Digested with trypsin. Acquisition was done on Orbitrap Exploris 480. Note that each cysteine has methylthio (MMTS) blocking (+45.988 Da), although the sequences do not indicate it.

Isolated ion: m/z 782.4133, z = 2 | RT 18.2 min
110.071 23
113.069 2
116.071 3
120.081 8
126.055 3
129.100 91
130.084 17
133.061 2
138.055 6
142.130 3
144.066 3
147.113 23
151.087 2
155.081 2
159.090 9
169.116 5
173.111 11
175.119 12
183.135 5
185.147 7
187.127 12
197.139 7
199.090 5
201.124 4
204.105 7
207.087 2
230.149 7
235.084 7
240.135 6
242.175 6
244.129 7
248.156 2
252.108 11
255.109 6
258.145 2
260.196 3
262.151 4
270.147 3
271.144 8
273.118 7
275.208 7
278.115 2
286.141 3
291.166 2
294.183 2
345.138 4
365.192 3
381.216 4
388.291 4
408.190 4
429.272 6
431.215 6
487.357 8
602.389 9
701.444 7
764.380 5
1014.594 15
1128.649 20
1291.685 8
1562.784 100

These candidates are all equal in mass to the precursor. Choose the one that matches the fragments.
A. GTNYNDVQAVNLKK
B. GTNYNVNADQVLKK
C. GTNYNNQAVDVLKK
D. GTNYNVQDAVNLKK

C: GTNYNNQAVDVLKK.

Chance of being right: 0.99
Peak labels: y1-H2O = 129.100, y1 = 147.113, b3-H2O = 255.109, b3 = 273.118, y2 = 275.208, internal AVD = 286.141, y3 = 388.291, y4 = 487.357, y5 = 602.389, y6 = 701.444, y9 = 1014.594, y10 = 1128.649, y11 = 1291.685